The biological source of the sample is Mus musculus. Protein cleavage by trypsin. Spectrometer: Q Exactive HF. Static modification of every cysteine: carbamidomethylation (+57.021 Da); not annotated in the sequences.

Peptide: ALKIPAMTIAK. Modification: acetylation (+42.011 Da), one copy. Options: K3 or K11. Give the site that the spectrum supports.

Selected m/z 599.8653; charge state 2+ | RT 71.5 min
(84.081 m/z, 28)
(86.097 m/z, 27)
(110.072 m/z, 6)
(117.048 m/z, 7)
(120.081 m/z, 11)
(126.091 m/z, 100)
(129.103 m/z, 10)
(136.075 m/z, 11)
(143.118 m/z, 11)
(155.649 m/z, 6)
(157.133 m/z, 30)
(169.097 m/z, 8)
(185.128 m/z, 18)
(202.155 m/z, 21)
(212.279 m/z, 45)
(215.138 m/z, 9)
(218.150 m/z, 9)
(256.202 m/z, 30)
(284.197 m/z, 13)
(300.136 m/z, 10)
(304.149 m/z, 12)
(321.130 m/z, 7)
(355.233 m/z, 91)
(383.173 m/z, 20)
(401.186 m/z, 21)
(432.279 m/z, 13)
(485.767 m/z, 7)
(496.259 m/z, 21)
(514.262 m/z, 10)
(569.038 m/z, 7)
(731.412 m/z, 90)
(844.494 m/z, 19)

The ions b3 at 355.233, y7 at 731.412 and y8 at 844.494 fit K3 and not K11. Site = K3; peptide = ALK[Acetyl]IPAMTIAK.

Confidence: 99%
Assigned peaks:
imm K-NH3	84.081
imm L/I	86.097
imm K(ac)-NH3	126.091
y1-H2O	129.103
imm K(ac)	143.118
a2	157.133
internal PA	169.097
b2	185.128
internal TI	215.138
y2	218.150
internal LK[Acetyl]-CO	256.202
internal LK[Acetyl]	284.197
internal PAM	300.136
b3	355.233
internal PAMT	401.186
y4	432.279
y7	731.412
y8	844.494